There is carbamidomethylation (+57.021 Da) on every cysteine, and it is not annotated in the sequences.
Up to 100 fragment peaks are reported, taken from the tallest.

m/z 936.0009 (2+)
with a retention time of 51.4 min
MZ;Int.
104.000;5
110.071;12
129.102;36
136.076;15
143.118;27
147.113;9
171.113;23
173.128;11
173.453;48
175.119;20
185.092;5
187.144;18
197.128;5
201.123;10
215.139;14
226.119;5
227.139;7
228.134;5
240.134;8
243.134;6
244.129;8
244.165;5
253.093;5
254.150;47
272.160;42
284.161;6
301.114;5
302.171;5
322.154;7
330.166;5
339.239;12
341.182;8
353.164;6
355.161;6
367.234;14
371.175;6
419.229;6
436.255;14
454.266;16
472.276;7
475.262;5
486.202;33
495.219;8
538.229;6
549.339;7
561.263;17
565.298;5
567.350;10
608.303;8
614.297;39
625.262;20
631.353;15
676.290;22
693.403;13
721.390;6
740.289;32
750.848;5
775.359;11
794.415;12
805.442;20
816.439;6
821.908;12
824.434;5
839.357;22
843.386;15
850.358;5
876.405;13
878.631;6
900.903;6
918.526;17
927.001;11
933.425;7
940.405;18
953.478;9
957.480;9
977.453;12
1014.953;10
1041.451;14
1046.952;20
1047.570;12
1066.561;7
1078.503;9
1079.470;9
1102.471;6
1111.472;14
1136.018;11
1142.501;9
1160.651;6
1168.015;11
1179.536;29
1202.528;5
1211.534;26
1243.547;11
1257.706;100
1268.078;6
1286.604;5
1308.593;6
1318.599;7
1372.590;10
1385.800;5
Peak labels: 175.119 (y1 +R), 805.442 (y7), 918.526 (y8 +I), 1047.570 (y9 +E), 1160.651 (y10 +L), 1257.706 (y11 +P), 1385.800 (y12 +K), 693.403 (y12++), 816.439 (y14++ +MD), 240.134 (b2 +(pyro)-QK), 371.175 (b3 +M), 486.202 (b4 +D), 614.297 (b5 +K), 824.434 (b7 +PL), 953.478 (b8 +E), 1066.561 (b9 +I), 353.164 (b3-H2O), 927.001 (precursor-H2O++), 284.161 (internal-IST-H2O), 302.171 (internal-IST), 330.166 (internal-EIS), 339.239 (internal-KPL), 341.182 (internal-DKP), 454.266 (internal-DKPL)
Hits:
1. (pyro)-QKMDKPLEISTIETVR (confidence 99%)
Modified residues: cyclisation to pyroglutamate on the N-terminus
Chemical formula: C81H139N21O27S
Share of listed intensity explained: 28%
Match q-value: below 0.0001
Taxon: Sulfurospirillum multivorans
Order not shown by the fragments: Q1-K2, S10-V15
Apparently also in the isolation window: GLTLSLEYEDGQKETTTTVDSSEM(ox)R/3 at m/z 936.10, with 171.113 (b2), 272.160 (b3), 322.154 (y2), 472.276 (b5), 538.229 (y4), 625.262 (y5), 740.289 (y6), 839.357 (y7), 940.405 (y8), 1041.451 (y9), 1142.501 (y10), 1243.547 (y11), 1372.590 (y12)

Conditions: The study covers Sulfurospirillum multivorans and Sulfurospirillum cavolei NBRC 109482. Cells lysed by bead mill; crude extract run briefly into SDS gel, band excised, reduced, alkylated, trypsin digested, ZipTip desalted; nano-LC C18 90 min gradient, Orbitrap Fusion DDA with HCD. Sample conditions: material: cells; extract: crude extract, short SDS gel cleanup. The proteins were cleaved with trypsin. The mass spectrometer used was Orbitrap Fusion, with HCD as the fragmentation method.